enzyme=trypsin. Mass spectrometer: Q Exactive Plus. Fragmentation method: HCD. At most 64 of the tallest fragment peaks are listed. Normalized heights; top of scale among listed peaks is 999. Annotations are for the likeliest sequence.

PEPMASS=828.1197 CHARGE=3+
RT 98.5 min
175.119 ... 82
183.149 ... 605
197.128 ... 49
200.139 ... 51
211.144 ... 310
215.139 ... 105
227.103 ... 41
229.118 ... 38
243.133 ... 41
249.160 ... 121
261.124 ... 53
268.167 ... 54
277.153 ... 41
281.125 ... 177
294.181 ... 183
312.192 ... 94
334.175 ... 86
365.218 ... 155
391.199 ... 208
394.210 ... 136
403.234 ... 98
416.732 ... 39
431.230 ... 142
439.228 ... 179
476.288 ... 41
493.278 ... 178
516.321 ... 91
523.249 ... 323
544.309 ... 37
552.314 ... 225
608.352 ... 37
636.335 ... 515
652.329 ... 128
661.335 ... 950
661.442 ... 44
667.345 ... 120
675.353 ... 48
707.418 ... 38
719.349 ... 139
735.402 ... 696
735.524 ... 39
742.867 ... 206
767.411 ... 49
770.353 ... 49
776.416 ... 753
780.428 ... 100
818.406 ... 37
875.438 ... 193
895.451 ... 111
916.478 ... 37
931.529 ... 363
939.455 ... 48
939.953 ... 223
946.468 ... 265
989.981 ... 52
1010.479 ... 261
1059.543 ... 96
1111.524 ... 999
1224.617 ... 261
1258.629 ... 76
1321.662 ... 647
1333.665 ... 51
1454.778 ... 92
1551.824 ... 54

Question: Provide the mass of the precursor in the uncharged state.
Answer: First m/z − 1.00728, then × 3: 2481.337 Da.

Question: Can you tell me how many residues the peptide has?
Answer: Number of residues: 23.

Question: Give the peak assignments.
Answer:
m/z 268.167: internal PVA
m/z 281.125: b2+
m/z 294.181: internal PVP
m/z 365.218: internal PPVA
m/z 394.210: b3+
m/z 416.732: b7++
m/z 493.278: internal HLEL
m/z 523.249: b4+
m/z 636.335: b5+
m/z 719.349: y6+
m/z 735.402: b6+
m/z 767.411: y15-H2O++
m/z 776.416: y15++
m/z 780.428: y22+++
m/z 818.406: y7+
m/z 875.438: y8+
m/z 931.529: b8+
m/z 946.468: y9+
m/z 1059.543: y10+
m/z 1454.778: y14+
m/z 1551.824: y15+

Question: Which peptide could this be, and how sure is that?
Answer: (ac)-THLELVPVPPVAQLAGVSQHYGK [confident]